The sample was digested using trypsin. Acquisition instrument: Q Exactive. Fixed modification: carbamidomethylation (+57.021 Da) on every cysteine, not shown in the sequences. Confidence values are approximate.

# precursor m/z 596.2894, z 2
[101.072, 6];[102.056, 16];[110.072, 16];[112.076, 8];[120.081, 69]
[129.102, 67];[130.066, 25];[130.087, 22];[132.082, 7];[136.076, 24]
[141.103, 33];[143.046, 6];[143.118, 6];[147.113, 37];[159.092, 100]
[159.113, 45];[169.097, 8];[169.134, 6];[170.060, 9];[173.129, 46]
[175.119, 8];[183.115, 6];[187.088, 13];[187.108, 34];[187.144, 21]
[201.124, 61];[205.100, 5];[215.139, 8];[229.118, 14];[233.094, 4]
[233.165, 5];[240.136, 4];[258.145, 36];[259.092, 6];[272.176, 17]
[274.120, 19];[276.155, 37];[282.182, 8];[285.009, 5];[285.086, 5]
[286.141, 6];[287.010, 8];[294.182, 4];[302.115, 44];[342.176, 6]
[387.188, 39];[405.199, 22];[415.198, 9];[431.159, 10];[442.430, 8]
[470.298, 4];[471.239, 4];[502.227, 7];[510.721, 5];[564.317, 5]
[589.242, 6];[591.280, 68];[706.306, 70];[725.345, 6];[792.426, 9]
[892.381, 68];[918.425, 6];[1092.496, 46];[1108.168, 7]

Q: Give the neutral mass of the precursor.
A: Evaluating 2 × (m/z − 1.00728) gives 1190.564 Da.

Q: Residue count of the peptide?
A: It contains 9 residues.

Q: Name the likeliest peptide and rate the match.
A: VSLWDWEEK, probability 0.99

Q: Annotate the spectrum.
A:
102.06  imm. E
129.10  y1-18
130.09  y1-17
147.11  y1
159.09  imm. W
159.11  a2
169.10  b2-18
173.13  int(SL-28)
183.12  int(SL-18)
187.11  b2
201.12  int(SL)
258.15  y2-18
259.09  int(EE)
274.12  int(WD-28)
276.16  y2
282.18  b3-18
302.12  int(WD)
387.19  y3-18
405.20  y3
415.20  int(LWD)
431.16  int(DWE)
502.23  int(SLWD)
591.28  y4
706.31  y5
892.38  y6
1092.50  y8